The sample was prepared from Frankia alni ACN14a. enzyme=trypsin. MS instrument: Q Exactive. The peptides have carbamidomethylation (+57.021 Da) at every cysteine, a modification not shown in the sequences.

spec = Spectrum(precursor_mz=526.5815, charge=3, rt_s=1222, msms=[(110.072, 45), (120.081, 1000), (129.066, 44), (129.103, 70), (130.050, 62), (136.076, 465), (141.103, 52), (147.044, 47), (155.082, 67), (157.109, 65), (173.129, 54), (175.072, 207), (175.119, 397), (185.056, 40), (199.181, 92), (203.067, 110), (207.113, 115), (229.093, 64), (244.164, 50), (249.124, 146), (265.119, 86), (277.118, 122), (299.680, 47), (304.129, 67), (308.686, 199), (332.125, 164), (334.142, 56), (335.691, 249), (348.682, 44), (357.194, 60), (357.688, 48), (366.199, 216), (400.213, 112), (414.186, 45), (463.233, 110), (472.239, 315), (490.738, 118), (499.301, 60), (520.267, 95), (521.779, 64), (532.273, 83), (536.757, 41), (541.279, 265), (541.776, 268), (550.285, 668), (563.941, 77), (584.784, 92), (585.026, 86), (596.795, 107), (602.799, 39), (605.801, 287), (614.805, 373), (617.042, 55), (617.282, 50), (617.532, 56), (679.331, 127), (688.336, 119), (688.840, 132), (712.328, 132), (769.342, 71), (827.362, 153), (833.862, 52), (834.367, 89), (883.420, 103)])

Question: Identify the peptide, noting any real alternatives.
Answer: DSFEGVPDDERRR (confidence 0.99)

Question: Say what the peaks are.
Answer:
m/z 120.081: immonium F
m/z 550.285: y9^2+
m/z 175.119: y1
m/z 614.805: y10^2+
m/z 472.239: y7^2+
m/z 605.801: y10-H2O^2+
m/z 541.776: y9-NH3^2+
m/z 541.279: y9-H2O^2+
m/z 366.199: y5^2+
m/z 175.072: a2
m/z 308.686: y4^2+
m/z 332.125: b3-H2O
m/z 249.124: int. FE-CO
m/z 688.840: y11^2+ isotope
m/z 679.331: y11-H2O^2+
m/z 277.118: int. FE
m/z 688.336: y11^2+
m/z 203.067: b2
m/z 463.233: y7-H2O^2+
m/z 157.109: y1-H2O
m/z 357.194: y5-H2O^2+
m/z 334.142: int. FEG
m/z 244.164: y3^2+
m/z 357.688: y5-NH3^2+
m/z 299.680: y4-H2O^2+
m/z 185.056: b2-H2O

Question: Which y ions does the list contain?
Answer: y1, y3, y4, y5, y7, y9, y10 and y11.

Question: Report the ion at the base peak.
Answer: At m/z 120.081: immonium F, corresponding to the immonium ion of phenylalanine.

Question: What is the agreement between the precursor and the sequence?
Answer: The error is -0.2 ppm relative to the theoretical m/z of 526.5816.